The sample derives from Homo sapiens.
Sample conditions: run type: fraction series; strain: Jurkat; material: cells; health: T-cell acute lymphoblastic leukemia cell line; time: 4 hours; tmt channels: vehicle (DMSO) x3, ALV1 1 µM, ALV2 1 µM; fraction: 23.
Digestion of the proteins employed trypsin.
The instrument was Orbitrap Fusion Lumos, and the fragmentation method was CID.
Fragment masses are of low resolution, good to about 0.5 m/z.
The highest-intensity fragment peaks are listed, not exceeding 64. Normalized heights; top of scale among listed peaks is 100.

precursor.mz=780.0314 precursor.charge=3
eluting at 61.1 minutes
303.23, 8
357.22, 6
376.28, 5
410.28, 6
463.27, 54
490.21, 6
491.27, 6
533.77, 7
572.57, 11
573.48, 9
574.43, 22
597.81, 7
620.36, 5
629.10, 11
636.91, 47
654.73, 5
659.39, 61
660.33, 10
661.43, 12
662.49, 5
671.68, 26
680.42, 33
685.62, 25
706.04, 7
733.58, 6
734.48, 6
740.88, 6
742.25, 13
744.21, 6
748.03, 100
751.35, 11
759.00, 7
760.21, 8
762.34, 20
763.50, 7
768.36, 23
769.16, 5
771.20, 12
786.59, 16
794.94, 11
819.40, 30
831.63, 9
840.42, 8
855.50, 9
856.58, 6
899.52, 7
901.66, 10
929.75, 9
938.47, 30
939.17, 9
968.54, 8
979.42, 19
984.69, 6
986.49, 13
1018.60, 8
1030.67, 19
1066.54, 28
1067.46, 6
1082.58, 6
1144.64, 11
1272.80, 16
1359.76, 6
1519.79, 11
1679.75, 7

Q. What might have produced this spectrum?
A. [+229.1629]-ITQLTDENQSC[+57.0215]C[+57.0215]PVC[+57.0215]QR, probability 0.99

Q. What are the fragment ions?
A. 659.39 = y5+; 463.27 = y3+; 636.91 = b9++; 680.42 = b10++; 819.40 = y6+; 938.47 = b14++; 1066.54 = y8+; 671.68 = b10-H2O++; 685.62 = b4+; 1030.67 = b7+; 979.42 = y7+; 1272.80 = b9+; 786.59 = b5+; 1519.79 = b11+; 572.57 = b3+; 751.35 = b11-H2O++; 1144.64 = b8+; 901.66 = b6+; 660.33 = y5+ isotope; 831.63 = b12-H2O++; 929.75 = b14-H2O++; 1018.60 = b15++; 303.23 = y2+; 840.42 = b12++; 533.77 = y8++; 597.81 = y9++; 1679.75 = b12+; 1359.76 = b10+; 410.28 = y6++; 490.21 = y7++; 1082.58 = b16++; 1067.46 = y8+ isotope; 654.73 = y10++

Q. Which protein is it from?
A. DNA repair protein RAD50 (RAD50, Q92878), residues 670 to 686.

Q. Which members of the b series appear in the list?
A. b3, b4, b5, b6, b7, b8, b9, b10, b11, b12, b14, b15 and b16.

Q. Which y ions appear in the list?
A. y2, y3, y5, y6, y7, y8, y9 and y10.

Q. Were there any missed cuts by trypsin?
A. There are none.